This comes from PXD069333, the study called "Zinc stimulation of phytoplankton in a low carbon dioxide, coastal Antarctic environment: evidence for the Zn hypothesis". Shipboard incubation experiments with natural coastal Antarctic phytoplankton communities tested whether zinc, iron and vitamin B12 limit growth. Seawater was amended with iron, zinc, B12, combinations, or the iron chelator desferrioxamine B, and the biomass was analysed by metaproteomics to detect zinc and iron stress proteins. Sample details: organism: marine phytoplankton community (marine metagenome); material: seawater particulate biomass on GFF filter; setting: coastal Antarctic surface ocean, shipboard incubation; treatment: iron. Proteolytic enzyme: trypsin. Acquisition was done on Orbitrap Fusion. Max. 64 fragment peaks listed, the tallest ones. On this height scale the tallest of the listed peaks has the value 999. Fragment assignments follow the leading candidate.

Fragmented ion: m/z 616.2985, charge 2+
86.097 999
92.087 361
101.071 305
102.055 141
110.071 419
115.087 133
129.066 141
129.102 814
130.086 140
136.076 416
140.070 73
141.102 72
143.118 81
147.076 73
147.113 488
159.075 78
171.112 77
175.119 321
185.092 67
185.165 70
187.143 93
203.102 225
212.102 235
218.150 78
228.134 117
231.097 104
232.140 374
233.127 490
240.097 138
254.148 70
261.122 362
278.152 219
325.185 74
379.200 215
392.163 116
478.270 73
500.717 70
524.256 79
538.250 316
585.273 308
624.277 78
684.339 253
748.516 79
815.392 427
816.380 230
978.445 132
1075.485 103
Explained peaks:
| m/z | ion |
|---|---|
| 175.12 | y1 +R |
| 232.14 | y2 +G |
| 585.27 | y5 +THD |
| 684.34 | y6 +V |
| 815.39 | y7 +M |
| 978.45 | y8 +Y |
| 1075.49 | y9 +P |
| 538.25 | y9++ |
| 254.15 | b3 +GVP |
| 129.10 | a2 |
| 392.16 | int PYM |
| 110.07 | Imm-H |
| 136.08 | Imm-Y |
Peptide candidates: {"GVPYMVTHDGR": "high"}
Calculated monoisotopic mass: 1230.5815 Da; Precursor mass error: +0.7 ppm; Intensity explained: 39%